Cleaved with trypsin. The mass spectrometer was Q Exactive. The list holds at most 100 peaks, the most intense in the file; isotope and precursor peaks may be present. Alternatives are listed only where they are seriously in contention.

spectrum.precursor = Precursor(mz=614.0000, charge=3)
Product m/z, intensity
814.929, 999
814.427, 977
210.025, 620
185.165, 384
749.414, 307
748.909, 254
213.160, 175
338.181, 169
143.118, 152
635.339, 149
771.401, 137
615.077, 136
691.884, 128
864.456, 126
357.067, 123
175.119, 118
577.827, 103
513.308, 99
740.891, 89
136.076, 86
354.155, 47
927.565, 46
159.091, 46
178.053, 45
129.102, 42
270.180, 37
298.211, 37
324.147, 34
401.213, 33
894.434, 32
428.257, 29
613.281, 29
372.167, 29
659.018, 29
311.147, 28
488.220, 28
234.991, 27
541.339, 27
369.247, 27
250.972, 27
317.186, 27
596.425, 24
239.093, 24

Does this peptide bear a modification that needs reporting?
Negative.

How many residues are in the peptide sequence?
15 residues.

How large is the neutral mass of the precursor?
First m/z − 1.00728, then × 3: 1838.978 Da.

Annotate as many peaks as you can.
175.119 y1 +R, 401.213 y3 +PE, 513.308 y8++, 577.827 y9++ +E, 635.339 y10++ +D, 691.884 y11++ +L, 748.909 y12++ +N, 814.427 y13++ +M, 213.160 b2 +LV, 185.165 a2, 749.414 y12++ isotope, 814.929 y13++ isotope

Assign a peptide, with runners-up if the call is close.
1. LVMNLDEIREILPER | 0.90

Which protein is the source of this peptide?
DNA replication licensing factor MCM3 (mcm-3, Q9XVR7), residues 53 to 67.

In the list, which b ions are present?
b2.

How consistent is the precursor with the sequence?
The calculated value is m/z 614.0047, and the resulting error is -7.7 ppm.